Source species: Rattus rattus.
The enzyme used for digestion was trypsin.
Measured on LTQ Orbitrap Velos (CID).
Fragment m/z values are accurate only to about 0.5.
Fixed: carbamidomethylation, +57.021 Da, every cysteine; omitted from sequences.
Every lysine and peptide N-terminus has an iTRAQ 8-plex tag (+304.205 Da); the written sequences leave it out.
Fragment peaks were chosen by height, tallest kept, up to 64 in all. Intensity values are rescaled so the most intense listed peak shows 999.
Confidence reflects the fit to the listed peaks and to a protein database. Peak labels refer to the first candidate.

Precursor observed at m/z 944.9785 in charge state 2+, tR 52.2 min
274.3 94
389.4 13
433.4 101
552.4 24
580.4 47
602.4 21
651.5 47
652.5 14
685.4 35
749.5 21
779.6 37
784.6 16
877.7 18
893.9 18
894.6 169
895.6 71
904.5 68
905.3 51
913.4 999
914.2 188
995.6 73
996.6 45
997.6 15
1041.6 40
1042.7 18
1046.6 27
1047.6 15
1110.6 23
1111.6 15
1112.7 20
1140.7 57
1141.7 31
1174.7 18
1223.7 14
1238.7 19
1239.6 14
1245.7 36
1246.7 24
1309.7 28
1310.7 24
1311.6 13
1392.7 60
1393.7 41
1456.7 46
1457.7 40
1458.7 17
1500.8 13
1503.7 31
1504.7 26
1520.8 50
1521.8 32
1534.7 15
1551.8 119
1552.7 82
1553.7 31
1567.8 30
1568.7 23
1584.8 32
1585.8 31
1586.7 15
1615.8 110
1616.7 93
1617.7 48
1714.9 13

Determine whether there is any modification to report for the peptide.
Yes, report oxidation on M8.

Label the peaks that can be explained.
[(274.3, "y2"), (433.4, "b1"), (552.4, "a2"), (580.4, "b2"), (602.4, "y5"), (651.5, "b3"), (652.5, "b3 M+1"), (749.5, "y6"), (779.6, "b4"), (894.6, "b5"), (895.6, "b5 M+1"), (995.6, "y8"), (996.6, "y8 M+1"), (1041.6, "b6"), (1042.7, "b6 M+1"), (1110.6, "y9"), (1111.6, "y9 M+1"), (1140.7, "b7"), (1141.7, "b7 M+1"), (1309.7, "y11"), (1310.7, "y11 M+1"), (1456.7, "y12"), (1457.7, "y12 M+1"), (1615.8, "b11"), (1616.7, "b11 M+1")]

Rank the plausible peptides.
  QFAQDFVM[Oxidation]NVDVR	high

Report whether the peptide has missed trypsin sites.
No, none.

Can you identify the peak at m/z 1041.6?
m/z 1041.6 is labelled b6, which refers to the first 6 residues (QFAQDF), charge 1+.

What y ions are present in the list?
y2, y5, y6, y8, y9, y11 and y12.

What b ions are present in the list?
b1, b2, b3, b4, b5, b6, b7 and b11.